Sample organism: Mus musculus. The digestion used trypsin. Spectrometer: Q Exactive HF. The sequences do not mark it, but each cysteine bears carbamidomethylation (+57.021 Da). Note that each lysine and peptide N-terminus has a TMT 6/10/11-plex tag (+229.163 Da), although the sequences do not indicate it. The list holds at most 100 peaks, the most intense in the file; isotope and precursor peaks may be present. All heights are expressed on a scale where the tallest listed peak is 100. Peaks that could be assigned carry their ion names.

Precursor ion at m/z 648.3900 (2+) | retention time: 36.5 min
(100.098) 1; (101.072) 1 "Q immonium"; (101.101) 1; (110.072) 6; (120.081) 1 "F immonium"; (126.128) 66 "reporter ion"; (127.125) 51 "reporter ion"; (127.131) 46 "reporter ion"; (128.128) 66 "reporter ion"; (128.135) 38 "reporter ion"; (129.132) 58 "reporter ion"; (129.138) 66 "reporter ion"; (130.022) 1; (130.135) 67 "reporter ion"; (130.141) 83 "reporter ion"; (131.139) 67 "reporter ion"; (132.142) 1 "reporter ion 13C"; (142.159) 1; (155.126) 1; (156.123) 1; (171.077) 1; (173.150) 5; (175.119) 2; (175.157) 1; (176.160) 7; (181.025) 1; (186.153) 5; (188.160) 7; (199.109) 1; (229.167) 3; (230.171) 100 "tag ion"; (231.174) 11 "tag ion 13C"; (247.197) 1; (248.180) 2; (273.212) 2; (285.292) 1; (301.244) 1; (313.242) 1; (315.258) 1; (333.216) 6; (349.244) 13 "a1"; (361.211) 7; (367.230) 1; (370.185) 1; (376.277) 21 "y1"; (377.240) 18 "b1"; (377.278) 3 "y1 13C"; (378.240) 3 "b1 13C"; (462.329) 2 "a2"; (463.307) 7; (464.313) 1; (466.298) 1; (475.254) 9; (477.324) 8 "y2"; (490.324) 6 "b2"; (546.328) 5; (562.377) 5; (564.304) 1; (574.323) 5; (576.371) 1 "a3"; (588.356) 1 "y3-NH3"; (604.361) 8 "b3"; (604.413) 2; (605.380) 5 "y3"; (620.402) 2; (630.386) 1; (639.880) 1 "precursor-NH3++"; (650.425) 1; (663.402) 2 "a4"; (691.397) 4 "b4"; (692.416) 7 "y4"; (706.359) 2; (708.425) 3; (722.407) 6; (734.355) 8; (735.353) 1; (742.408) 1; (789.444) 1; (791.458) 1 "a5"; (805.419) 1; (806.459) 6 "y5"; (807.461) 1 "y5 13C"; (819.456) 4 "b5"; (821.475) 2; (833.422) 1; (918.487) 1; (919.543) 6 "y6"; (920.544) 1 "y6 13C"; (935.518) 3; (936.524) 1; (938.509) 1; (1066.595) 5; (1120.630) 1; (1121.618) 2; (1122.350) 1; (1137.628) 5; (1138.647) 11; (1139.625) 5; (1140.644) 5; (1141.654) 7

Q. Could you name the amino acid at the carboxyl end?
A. Lysine, written K.

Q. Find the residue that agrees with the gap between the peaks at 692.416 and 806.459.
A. A gap of 114.043 fits asparagine (N), residue mass 114.043.

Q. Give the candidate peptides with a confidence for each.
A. FLNSQTK (0.99)

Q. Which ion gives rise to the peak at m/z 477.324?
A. Ion: y2. m/z: 477.324. Corresponds to the last 2 residues (TK), charge 1+.

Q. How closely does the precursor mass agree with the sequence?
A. From the calculated m/z, 648.3898, an error of +0.3 ppm follows.

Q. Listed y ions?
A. y1, y2, y3, y4, y5 and y6.